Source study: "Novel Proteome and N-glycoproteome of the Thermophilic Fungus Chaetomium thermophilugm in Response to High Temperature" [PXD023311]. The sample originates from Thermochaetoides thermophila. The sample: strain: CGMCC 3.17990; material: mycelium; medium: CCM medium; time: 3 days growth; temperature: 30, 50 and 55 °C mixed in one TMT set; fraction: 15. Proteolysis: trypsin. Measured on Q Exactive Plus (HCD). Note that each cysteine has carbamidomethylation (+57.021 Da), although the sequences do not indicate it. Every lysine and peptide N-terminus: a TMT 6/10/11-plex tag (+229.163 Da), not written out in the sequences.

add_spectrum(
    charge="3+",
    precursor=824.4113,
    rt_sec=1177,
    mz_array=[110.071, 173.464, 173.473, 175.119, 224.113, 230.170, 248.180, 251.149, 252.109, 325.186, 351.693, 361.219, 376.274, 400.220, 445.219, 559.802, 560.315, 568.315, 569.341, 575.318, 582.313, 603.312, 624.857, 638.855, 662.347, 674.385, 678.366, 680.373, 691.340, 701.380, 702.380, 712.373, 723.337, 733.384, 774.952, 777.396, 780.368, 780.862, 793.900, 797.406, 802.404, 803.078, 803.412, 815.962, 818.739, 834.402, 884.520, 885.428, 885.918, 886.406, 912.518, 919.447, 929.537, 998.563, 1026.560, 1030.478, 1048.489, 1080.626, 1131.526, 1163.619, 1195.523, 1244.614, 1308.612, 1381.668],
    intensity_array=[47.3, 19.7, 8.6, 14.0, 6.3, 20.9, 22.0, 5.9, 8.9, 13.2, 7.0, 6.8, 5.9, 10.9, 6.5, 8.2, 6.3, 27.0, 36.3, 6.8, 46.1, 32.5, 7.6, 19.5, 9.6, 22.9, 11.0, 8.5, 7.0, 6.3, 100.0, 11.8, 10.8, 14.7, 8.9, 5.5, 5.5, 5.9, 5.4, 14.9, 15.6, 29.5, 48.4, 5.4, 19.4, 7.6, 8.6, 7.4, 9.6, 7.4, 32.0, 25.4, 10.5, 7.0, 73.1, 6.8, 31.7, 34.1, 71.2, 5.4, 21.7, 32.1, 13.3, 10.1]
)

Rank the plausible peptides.
#1 GVGCVPINHLM[Oxidation]EDAATAEVSR, 99%

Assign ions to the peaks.
imm H: 110.071
y1: 175.119
internal NH-CO: 224.113
whole tag: 230.170
internal HL: 251.149
internal NH: 252.109
internal PIN: 325.186
y3: 361.219
a4: 575.318
b9++: 582.313
b4: 603.312
b10++: 638.855
y6: 662.347
a5: 674.385
y13-CH4SO++: 691.340
b5: 702.380
b11++: 712.373
y13++: 723.337
y7: 733.384
precursor-CH4SO+++: 803.078
precursor-CH4SO+++ iso1: 803.412
precursor-NH3+++: 818.739
b13++: 834.402
a7: 884.520
y16++: 885.428
b7: 912.518
y9: 919.447
a8: 998.563
b8: 1026.560
y10-H2O: 1030.478
y10: 1048.489
y11-CH4SO: 1131.526
b9: 1163.619
y11: 1195.523
y12-CH4SO: 1244.614
y12: 1308.612
y13-CH4SO: 1381.668